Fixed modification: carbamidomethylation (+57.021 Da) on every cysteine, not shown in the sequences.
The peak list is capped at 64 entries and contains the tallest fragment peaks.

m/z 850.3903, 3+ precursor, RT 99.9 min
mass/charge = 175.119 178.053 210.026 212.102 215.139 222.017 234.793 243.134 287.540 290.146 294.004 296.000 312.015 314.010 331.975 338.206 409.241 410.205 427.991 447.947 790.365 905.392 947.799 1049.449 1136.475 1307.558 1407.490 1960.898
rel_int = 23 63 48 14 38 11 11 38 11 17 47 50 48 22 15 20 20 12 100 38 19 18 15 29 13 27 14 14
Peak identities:
* 243.13 = b2
* 215.14 = a2
* 1049.45 = y10
* 1307.56 = y13
* 175.12 = y1
* 338.21 = b3-H2O
* 409.24 = b4-H2O
* 790.37 = y7
* 905.39 = y8
* 290.15 = y2
* 1960.90 = b21
* 1136.48 = y11
Sequence: ELLAADGISEATAGNSGSDSNEAVDR (prob. 90%)
Elemental formula: C101H165N31O46
Monoisotopic mass: 2548.1525 Da
Error: -1.3 ppm
Share of listed intensity explained: 35%
Bond coverage: 9 of 25
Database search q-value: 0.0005
From protein: Uncharacterized protein (LtaPh_2009600, A0A640KKF8)
Protein positions: 503-528
Precursor neutral mass: 2548.149 Da
Residues whose order the peaks leave open: E1-L2, L3-A13, G14-N15, G17-S18, S20-N21, E22-V24

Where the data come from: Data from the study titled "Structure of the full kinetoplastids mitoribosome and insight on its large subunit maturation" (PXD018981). Species in the dataset: Leishmania tarentolae and Trypanosoma cruzi cruzi. Enzyme: trypsin. MS instrument: Q Exactive | fragmentation: HCD.